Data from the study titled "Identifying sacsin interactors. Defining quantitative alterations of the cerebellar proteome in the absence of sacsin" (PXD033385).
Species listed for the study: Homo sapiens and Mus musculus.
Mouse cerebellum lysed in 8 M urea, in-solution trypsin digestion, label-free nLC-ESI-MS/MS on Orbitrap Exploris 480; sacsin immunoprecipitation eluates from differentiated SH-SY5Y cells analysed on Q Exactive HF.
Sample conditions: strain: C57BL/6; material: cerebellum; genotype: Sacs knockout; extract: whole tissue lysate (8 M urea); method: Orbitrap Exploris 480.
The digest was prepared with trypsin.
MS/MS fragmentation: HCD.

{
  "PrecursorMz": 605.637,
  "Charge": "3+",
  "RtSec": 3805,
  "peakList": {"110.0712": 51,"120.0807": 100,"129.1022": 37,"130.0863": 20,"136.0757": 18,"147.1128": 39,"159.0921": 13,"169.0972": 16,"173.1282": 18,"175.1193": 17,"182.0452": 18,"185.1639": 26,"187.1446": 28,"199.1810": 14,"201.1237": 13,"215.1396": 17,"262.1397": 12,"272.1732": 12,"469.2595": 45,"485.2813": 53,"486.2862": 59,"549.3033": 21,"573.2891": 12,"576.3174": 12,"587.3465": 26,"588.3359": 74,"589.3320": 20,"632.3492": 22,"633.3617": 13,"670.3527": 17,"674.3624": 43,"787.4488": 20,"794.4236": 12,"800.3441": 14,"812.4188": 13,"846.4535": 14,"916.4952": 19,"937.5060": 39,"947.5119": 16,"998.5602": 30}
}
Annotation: {"y1": 175.1193, "y2": 272.1732, "y6": 674.3624, "y7": 787.4488, "b8": 800.3441, "y8": 916.4952}
First choice: EQAVEGGEVELSCLVPR
Confidence in the match: 0.90
Modifications: none | Chemical formula: C76H127N21O28S | Calculated monoisotopic mass: 1813.8880 Da | Bond coverage: 6 of 16 | Stretches of unproven order: E1-E8, S12-V15